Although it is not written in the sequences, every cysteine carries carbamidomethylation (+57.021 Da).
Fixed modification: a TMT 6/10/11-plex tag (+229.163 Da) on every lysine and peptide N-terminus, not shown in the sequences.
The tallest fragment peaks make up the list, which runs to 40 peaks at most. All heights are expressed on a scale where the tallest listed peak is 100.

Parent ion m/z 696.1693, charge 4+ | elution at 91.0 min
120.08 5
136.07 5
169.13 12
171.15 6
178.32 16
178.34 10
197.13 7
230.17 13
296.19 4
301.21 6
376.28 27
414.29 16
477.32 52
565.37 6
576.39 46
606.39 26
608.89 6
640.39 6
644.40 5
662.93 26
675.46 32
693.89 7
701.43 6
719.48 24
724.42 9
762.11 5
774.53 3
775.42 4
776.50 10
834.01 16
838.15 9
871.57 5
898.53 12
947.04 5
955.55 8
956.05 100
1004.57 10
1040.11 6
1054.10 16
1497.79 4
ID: ALPELTKLLNDEDPVVVTK
Confidence in the match: 99%
Mods: only the fixed ones
Chemical formula: C118[13C]12H220N25[15N]3O37
Bonds covered: 15 of 18
Interpreted peaks: 956.05 [b13^2] | 477.32 [y2] | 576.39 [y3] | 675.46 [y4] | 376.28 [y1] | 606.39 [b7^2] | 662.93 [b8^2] | 719.48 [b9^2] | 1054.10 [b15^2] | 834.01 [b11^2] | 414.29 [b2] | 230.17 [tag ion] | 898.53 [b12^2] | 169.13 [PV-CO internal] | 776.50 [b10^2] | 1004.57 [b14^2] | 197.13 [PV internal] | 640.39 [b4] | 301.21 [b1] | 947.04 [b13-H2O^2] | 296.19 [PVV internal] | 774.53 [y5]

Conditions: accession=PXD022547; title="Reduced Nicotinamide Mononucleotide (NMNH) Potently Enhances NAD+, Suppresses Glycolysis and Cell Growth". The sample derives from Homo sapiens. Experimental condition: material: cultured cells. Digestion was done with trypsin. Peptides were fragmented with HCD and the spectra were recorded on Orbitrap Fusion Lumos.